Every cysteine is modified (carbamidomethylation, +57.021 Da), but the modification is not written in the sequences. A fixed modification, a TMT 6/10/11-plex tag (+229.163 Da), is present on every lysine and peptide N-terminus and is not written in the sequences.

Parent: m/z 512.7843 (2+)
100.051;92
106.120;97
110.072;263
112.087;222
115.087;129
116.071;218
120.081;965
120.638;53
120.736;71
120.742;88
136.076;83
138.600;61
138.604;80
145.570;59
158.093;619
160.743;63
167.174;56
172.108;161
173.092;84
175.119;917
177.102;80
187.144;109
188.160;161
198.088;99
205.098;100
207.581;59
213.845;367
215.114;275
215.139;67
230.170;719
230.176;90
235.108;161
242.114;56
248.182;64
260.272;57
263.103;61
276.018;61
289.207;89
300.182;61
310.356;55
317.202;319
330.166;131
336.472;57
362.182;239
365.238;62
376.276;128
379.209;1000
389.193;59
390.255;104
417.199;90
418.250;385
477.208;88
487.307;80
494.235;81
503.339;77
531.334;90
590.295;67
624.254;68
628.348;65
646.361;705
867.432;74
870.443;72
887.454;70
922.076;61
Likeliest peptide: STLDFGR, 0.90
Modifications: only the fixed ones
Calculated monoisotopic mass: 1023.5552 Da
Intensity explained: 68%
Cleavages seen: 5 of 6
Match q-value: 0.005
Fragment matches: 112.087 = immonium R-17; 120.081 = immonium F; 158.093 = y1-17; 175.119 = y1; 177.102 = int. FG-28; 187.144 = int. TL-28; 205.098 = int. FG; 215.114 = y2-17; 215.139 = int. TL; 230.170 = whole tag; 235.108 = int. DF-28; 263.103 = int. DF; 289.207 = a1; 317.202 = b1; 330.166 = int. TLD; 362.182 = y3-17; 379.209 = y3; 390.255 = a2; 418.250 = b2; 477.208 = y4-17; 494.235 = y4; 503.339 = a3; 531.334 = b3; 590.295 = y5-17; 628.348 = b4-18; 646.361 = b4

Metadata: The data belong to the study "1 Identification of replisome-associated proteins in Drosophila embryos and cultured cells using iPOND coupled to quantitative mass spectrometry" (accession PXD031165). Source species: Drosophila melanogaster. EdU pulse (about 10 min) or thymidine chase (30 min), formaldehyde fixation, click biotinylation, streptavidin capture; trypsin digestion, TMT10plex labelling, MudPIT LC-MS/MS on Exploris 480 (embryos) or Q Exactive HF (S2 cells), Proteome Discoverer search results. The sample: material: whole embryos; time: 3-5 h after egg laying (post-MZT); extract: iPOND streptavidin pull-down of EdU-labelled nascent chromatin; multiplexed conditions: EdU pulse and thymidine chase replicates. Proteolytic enzyme: trypsin. Ion dissociation was performed by HCD.